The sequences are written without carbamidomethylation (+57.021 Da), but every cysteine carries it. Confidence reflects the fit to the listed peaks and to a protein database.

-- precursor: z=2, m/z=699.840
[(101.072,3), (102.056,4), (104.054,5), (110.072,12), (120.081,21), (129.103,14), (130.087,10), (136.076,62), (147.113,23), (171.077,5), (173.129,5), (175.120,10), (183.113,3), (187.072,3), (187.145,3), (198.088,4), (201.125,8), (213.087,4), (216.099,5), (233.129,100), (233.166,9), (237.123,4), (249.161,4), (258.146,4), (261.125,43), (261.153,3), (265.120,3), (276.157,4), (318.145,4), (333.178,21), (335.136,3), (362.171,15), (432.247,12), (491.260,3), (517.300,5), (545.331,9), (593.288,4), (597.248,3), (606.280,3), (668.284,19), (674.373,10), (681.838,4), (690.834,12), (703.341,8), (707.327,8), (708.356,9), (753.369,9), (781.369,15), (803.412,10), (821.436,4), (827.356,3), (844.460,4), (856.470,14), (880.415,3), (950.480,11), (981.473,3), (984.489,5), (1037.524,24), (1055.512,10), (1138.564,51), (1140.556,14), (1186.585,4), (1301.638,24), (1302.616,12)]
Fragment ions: 102.06 = immonium E, 120.08 = immonium F, 129.10 = y(1)-H2O, 130.09 = y(1)-NH3, 136.08 = immonium Y, 147.11 = y(1), 187.07 = internal GE, 233.13 = a(2), 237.12 = internal YT-CO, 258.15 = y(2)-H2O, 261.13 = b(2), 265.12 = internal YT, 276.16 = y(2), 333.18 = y(3), 362.17 = b(3), 432.25 = y(4), 545.33 = y(5), 674.37 = y(6), 690.83 = precursor-H2O++, 803.41 = y(7), 950.48 = y(8), 1037.52 = y(9), 1138.56 = y(10), 1301.64 = y(11)
Shortlist:
- PYTSFQ[+0.9840]ELVGEK (confidence 0.99)
Modifications: deamidation on Q6
Share of listed intensity explained: 66%
Taxon: Homo sapiens
Neutral mass: 1397.665 Da

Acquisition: Taxonomy: Homo sapiens. MS/MS fragmentation: HCD.